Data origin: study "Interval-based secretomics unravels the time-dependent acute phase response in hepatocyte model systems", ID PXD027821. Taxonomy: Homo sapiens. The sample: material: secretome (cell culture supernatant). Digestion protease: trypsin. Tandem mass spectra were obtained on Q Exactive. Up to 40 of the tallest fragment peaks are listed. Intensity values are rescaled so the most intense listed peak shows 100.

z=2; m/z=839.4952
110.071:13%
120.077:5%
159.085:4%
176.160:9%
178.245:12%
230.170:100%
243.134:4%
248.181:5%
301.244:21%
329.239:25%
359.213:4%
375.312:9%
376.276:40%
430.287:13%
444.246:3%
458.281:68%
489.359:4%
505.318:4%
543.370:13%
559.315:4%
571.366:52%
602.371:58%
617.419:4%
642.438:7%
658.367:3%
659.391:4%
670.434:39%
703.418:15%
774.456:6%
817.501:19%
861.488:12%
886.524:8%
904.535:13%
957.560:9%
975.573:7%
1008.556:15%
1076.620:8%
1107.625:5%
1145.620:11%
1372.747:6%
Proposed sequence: [TMT6plex]-VELVFSATPEK[TMT6plex] 0.99
Chemical formula: C72[13C]8H130N14[15N]2O22
Precursor error: +0.2 ppm
Explained intensity: 84%
Backbone bonds with an ion: 10 of 10
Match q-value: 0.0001
Order taken from the database: none
Labelled peaks:
110.071:13% ?
120.077:5% ?
159.085:4% ?
176.160:9% ?
178.245:12% ?
230.170:100% cleaved tag
243.134:4% EL internal
248.181:5% ?
301.244:21% a1
329.239:25% b1
359.213:4% ?
375.312:9% ?
376.276:40% y1
430.287:13% a2
444.246:3% ?
458.281:68% b2
489.359:4% ?
505.318:4% y2
543.370:13% a3
559.315:4% ?
571.366:52% b3
602.371:58% y3
617.419:4% ?
642.438:7% a4
658.367:3% ?
659.391:4% ?
670.434:39% b4
703.418:15% y4
774.456:6% y5
817.501:19% b5
861.488:12% y6
886.524:8% b6-H2O
904.535:13% b6
957.560:9% b7-H2O
975.573:7% b7
1008.556:15% y7
1076.620:8% b8
1107.625:5% y8
1145.620:11% ?
1372.747:6% ?